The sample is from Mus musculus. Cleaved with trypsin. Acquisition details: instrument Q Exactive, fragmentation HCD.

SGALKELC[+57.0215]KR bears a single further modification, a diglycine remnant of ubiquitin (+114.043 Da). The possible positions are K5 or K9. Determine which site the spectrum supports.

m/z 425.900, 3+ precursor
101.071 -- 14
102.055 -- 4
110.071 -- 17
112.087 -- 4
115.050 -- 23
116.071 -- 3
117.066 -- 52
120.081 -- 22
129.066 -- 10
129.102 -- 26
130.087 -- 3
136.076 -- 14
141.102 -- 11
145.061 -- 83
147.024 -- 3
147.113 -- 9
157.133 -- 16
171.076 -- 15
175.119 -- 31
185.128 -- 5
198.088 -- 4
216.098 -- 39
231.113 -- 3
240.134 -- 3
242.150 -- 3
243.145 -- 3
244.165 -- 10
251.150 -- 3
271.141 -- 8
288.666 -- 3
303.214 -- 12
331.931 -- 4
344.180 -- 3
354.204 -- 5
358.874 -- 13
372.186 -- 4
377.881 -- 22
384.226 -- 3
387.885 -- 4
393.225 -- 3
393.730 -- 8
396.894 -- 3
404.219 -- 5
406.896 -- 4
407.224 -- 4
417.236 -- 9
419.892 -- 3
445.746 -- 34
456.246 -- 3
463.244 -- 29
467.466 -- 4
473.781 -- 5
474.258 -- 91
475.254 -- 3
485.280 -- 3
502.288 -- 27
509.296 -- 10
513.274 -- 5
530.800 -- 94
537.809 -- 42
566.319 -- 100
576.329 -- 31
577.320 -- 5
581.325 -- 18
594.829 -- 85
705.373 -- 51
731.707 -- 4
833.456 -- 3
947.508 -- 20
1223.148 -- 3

For y3 at 463.244, y4 at 576.329 and y5 at 705.373, K5 gives a match and placement on K9 gives none. Modified at K5: SGALK[+114.0429]ELC[+57.0215]KR.

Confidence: 99%
Fragment assignments: 101.07: internal GA-CO; 102.06: E immonium; 112.09: R-NH3 immonium; 117.07: a2; 129.07: internal GA; 145.06: b2; 157.13: internal AL-CO; 175.12: y1; 185.13: internal AL; 198.09: b3-H2O; 216.10: b3; 242.15: internal GAL; 288.67: y4 2+; 303.21: y2; 344.18: y5-H2O 2+; 354.20: y7 3+; 372.19: internal K[+114.0429]E; 377.88: y8 3+; 407.22: b7 2+; 419.89: parent-H2O 3+; 463.24: y3; 474.26: y6 2+; 530.80: y7 2+; 566.32: y8 2+; 576.33: y4; 594.83: y9 2+; 705.37: y5; 947.51: y6